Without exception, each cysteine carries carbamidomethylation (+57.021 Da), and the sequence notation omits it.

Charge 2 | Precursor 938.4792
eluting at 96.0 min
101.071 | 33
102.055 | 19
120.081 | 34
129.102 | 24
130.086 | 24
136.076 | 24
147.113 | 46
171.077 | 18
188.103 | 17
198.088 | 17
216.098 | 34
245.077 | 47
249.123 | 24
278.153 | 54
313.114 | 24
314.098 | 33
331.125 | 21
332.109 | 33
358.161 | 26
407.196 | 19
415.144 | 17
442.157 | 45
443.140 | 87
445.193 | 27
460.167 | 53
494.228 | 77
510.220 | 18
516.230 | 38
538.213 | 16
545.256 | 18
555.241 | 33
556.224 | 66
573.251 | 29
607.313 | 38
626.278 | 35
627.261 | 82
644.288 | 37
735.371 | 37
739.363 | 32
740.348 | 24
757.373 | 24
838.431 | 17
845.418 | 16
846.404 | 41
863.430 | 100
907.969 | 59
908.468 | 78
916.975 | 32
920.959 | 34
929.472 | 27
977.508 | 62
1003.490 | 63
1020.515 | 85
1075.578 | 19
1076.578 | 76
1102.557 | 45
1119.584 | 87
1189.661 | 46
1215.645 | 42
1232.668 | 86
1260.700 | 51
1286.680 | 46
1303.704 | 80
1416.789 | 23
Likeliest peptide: QSDELALVR[Deamidated]QQLSEMK [99%]
PTMs: citrullination on R9 | Formula: C78H134N22O29S | Monoisotopic mass: 1874.9408 Da | Matched intensity: 75% | Cleavages seen: 14 of 15 | Residues the ladder does not order: Q1-S2
Identified fragments:
101.071 | 33 a1
102.055 | 19 Imm-E
120.081 | 34 ?
129.102 | 24 y1-H2O
130.086 | 24 y1-NH3
136.076 | 24 ?
147.113 | 46 y1
171.077 | 18 ?
188.103 | 17 a2
198.088 | 17 b2-H2O
216.098 | 34 b2
245.077 | 47 internal DE
249.123 | 24 ?
278.153 | 54 y2
313.114 | 24 b3-H2O
314.098 | 33 b3-NH3
331.125 | 21 b3
332.109 | 33 internal SDE
358.161 | 26 internal DEL
407.196 | 19 y3
415.144 | 17 ?
442.157 | 45 b4-H2O
443.140 | 87 b4-NH3
445.193 | 27 internal SDEL
460.167 | 53 b4
494.228 | 77 y4
510.220 | 18 ?
516.230 | 38 ?
538.213 | 16 ?
545.256 | 18 a5
555.241 | 33 b5-H2O
556.224 | 66 b5-NH3
573.251 | 29 b5
607.313 | 38 y5
626.278 | 35 b6-H2O
627.261 | 82 b6-NH3
644.288 | 37 b6
735.371 | 37 y6
739.363 | 32 b7-H2O
740.348 | 24 b7-NH3
757.373 | 24 b7
838.431 | 17 b8-H2O
845.418 | 16 y7-H2O
846.404 | 41 y7-NH3
863.430 | 100 y7
907.969 | 59 ?
908.468 | 78 ?
916.975 | 32 ?
920.959 | 34 ?
929.472 | 27 p-H2O++
977.508 | 62 ?
1003.490 | 63 y8-NH3
1020.515 | 85 y8
1075.578 | 19 ?
1076.578 | 76 ?
1102.557 | 45 y9-NH3
1119.584 | 87 y9
1189.661 | 46 ?
1215.645 | 42 y10-NH3
1232.668 | 86 y10
1260.700 | 51 ?
1286.680 | 46 y11-NH3
1303.704 | 80 y11
1416.789 | 23 y12

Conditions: In terms of species, the sample is from Homo sapiens. Recorded for this sample: material: saliva; clinical group: healthy; fraction: 8. Proteolysis: trypsin. For these spectra the fragmentation method was HCD.